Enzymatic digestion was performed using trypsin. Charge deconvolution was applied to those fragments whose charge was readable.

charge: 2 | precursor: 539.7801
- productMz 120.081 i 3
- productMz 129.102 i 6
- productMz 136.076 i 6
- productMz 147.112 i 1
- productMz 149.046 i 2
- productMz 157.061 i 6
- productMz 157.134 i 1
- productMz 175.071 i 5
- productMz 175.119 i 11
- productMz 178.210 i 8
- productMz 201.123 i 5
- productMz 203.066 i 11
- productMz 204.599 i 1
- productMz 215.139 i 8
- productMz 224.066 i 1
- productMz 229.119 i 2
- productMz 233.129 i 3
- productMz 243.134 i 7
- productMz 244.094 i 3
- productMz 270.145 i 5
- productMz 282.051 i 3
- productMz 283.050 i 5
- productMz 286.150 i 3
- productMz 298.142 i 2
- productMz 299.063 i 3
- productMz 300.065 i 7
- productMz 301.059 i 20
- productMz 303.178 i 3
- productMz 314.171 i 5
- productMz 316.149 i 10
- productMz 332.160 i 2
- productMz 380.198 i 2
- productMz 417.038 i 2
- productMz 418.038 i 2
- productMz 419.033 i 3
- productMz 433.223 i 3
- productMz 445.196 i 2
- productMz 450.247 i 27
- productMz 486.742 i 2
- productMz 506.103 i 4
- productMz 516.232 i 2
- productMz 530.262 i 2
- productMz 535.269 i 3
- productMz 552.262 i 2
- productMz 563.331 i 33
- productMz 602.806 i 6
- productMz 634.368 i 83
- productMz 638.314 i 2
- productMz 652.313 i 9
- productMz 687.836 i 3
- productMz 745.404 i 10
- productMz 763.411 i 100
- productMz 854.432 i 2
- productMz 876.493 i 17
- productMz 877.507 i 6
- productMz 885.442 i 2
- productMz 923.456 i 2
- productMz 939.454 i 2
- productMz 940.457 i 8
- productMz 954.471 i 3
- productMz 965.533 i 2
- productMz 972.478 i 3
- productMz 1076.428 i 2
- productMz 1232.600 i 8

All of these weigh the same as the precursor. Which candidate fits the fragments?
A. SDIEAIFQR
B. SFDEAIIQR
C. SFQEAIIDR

(A)
Number of matched b and y ions: 11 for A, 2 for B and 1 for C.

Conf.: near certain, 99%
Annotated peaks: 763.41 (y6), 634.37 (y5), 563.33 (y4), 450.25 (y3), 876.49 (y7), 203.07 (b2), 175.12 (y1), 316.15 (b3), 745.40 (y6-H2O), 215.14 (int IE-CO), 243.13 (int IE), 314.17 (int IEA), 201.12 (int DI-CO), 175.07 (a2), 303.18 (y2), 120.08 (immonium F), 286.15 (y2-NH3), 433.22 (y3-NH3), 516.23 (b5), 445.20 (b4), 229.12 (int DI), 298.14 (b3-H2O)